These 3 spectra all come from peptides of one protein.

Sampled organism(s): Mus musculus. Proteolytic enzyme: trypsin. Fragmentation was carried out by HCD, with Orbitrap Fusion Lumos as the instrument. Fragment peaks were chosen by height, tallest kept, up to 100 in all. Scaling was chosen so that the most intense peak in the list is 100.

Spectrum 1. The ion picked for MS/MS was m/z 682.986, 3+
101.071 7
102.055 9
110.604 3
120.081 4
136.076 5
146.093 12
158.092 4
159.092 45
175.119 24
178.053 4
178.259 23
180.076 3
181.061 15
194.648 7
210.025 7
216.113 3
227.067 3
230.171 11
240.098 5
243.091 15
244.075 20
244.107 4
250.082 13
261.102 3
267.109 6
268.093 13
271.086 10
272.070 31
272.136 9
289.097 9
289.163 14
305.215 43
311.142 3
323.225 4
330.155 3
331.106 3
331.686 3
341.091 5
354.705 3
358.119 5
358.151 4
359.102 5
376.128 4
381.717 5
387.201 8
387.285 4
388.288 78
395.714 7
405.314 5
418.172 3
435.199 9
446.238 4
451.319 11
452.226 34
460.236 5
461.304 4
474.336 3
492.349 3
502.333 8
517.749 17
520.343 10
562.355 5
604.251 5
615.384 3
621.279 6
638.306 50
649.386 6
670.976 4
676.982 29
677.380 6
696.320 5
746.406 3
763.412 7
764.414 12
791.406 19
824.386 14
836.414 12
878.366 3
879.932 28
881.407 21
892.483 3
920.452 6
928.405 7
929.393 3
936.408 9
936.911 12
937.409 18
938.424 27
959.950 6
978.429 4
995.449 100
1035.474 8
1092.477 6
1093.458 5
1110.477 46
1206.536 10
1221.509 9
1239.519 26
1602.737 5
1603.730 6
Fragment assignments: 175.119 y1, 289.163 y2, 452.226 y3, 638.306 y4, 824.386 y5, 881.407 y6, 938.424 y7, 995.449 y8, 1110.477 y9, 1239.519 y10, 836.414 y11^2+, 879.932 y12^2+, 959.950 y13^2+, 289.097 b2, 376.128 b3, 158.092 y1-NH3, 272.136 y2-NH3, 435.199 y3-NH3, 621.279 y4-NH3, 311.142 y4-NH3^2+, 978.429 y8-NH3, 1093.458 y9-NH3, 1221.509 y10-H2O, 271.086 b2-H2O, 272.070 b2-NH3, 358.119 b3-H2O, 359.102 b3-NH3, 791.406 b4-NH3, 395.714 b4-H2O^2+, 920.452 b5-NH3, 460.236 b5-H2O^2+, 1035.474 b6-NH3, 517.749 b6-H2O^2+, 1206.536 b9-NH3, 696.320 b10-H2O^2+, 928.405 b13-NH3^2+, 101.071 a1, 261.102 a2, 676.982 prec-H2O^3+, 216.113 int(GW-CO), 244.107 int(GW), 358.151 int(GGGW), 492.349 int(SK(tmtpro)-CO), 502.333 int(SK(tmtpro)-H2O), 520.343 int(SK(tmtpro)), 562.355 int(K(tmtpro)E), 649.386 int(SK(tmtpro)E), 677.380 int(K(tmtpro)ED), 764.414 int(SK(tmtpro)ED), 102.055 imm E, 136.076 imm Y, 159.092 imm W, 305.215 whole tag
Leading candidate: QC(cam)SK(tmtpro)EDGGGWWYNR
Assignment confidence: high

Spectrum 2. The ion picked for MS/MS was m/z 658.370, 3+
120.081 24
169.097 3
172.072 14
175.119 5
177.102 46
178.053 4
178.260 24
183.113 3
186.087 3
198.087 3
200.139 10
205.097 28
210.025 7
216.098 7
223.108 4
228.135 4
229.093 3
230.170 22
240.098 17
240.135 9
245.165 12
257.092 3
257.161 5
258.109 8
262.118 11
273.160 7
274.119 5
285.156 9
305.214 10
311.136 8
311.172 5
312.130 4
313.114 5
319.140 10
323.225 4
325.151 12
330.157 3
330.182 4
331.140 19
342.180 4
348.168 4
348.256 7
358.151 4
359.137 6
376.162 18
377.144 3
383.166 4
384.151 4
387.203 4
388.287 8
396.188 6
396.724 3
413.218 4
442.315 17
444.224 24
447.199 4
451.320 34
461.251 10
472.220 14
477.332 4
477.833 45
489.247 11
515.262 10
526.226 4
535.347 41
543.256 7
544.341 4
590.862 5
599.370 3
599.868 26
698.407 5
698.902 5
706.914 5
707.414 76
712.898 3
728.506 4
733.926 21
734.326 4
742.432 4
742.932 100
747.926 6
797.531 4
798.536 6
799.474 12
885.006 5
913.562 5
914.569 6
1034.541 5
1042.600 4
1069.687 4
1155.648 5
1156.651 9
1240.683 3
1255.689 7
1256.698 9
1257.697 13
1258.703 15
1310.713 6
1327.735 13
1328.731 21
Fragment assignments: 451.320 y1, 442.315 y2^2+, 477.833 y3^2+, 1069.687 y4, 535.347 y4^2+, 599.868 y5^2+, 707.414 y7^2+, 742.932 y8^2+, 799.474 y9^2+, 885.006 y11^2+, 205.097 b2, 262.118 b3, 376.162 b4, 489.247 b5, 590.862 y5-H2O^2+, 698.407 y7-H2O^2+, 698.902 y7-NH3^2+, 733.926 y8-H2O^2+, 358.151 b4-H2O, 359.137 b4-NH3, 472.220 b5-NH3, 543.256 b6-NH3, 177.102 a2, 348.168 a4, 461.251 a5, 172.072 int(GN), 198.087 int(TN-H2O), 200.139 int(NI-CO), 216.098 int(TN), 228.135 int(NI), 285.156 int(GNI), 319.140 int(FGN), 120.081 imm F, 305.214 whole tag
Leading candidate: GFGNIATNEDAK(tmtpro)K(tmtpro)
Assignment confidence: high

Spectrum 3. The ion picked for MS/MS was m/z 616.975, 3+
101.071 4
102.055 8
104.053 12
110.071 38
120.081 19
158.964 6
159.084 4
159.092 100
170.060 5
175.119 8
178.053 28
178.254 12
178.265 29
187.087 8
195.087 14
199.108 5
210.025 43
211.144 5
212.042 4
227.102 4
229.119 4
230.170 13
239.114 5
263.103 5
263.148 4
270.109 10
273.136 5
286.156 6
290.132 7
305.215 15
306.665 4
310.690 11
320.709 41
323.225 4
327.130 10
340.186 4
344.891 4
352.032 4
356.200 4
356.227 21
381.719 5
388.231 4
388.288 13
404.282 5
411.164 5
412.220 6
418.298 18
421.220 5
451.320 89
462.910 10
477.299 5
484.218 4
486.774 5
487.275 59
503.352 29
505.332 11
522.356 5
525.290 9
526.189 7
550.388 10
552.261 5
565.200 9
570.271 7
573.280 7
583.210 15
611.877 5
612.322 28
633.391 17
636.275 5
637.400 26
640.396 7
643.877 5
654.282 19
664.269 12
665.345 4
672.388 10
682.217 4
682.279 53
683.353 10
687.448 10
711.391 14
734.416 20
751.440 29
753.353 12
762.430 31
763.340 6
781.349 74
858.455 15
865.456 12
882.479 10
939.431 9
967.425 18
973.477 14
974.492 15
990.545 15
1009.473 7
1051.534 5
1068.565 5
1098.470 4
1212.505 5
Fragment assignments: 451.320 y1, 637.400 y2, 751.440 y3, 882.479 y4, 1068.565 y5, 195.087 b2, 411.164 b4, 526.189 b5, 583.210 b6, 682.279 b7, 781.349 b8, 967.425 b9, 484.218 b9^2+, 1098.470 b10, 1212.505 b11, 310.690 y2-NH3^2+, 734.416 y3-NH3, 865.456 y4-NH3, 1051.534 y5-NH3, 565.200 b6-H2O, 664.269 b7-H2O, 763.340 b8-H2O, 654.282 a7, 753.353 a8, 939.431 a9, 286.156 int(VW), 104.053 imm M, 110.071 imm H, 159.092 imm W, 305.215 whole tag
Leading candidate: HGTDDGVVWMNWK(tmtpro)
Assignment confidence: high

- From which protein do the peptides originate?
  Fibrinogen beta chain (Fgb, Q8K0E8).

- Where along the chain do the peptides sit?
  GFGNIATNEDAKK (292-304), QCSKEDGGGWWYNR (413-426), HGTDDGVVWMNWK (449-461).

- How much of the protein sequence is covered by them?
  In residues: 40 of 481, or 8%.